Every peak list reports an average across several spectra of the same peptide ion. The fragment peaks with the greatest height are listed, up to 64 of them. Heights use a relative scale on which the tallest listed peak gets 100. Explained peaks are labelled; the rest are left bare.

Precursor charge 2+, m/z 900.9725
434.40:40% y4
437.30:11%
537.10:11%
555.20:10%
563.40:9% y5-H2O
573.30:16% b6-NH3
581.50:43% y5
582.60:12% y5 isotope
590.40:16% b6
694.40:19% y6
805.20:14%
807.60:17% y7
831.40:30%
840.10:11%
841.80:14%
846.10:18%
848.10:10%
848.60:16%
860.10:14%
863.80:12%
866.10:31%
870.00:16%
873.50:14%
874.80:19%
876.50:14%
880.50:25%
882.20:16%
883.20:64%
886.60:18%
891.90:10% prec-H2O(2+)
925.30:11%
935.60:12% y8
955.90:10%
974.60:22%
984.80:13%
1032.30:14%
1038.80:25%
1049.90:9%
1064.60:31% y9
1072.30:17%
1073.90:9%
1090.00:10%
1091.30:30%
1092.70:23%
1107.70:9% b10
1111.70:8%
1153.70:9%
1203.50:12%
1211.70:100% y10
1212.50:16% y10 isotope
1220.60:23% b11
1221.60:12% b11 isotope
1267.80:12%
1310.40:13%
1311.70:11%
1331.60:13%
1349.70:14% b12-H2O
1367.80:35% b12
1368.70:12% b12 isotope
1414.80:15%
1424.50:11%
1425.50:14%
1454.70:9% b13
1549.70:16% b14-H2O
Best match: SSTTNVFEQLLFSISK (confidence 0.99)
PTMs: none
Formula: C81H129N19O27
Monoisotopic mass: 1799.9305 Da
Explained intensity: 40%
Cleavages seen: 8 of 15
Source protein: ADP-ribosylation factor guanine nucleotide-exchange factor sec72 (sec72, Q9P7V5)
Residues: 553-568
Residues whose order the peaks leave open: S1-V6, I14-K16

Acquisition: The sample under study is from Schizosaccharomyces pombe. Fragmented using CID. Fragment m/z values are accurate only to about 0.5.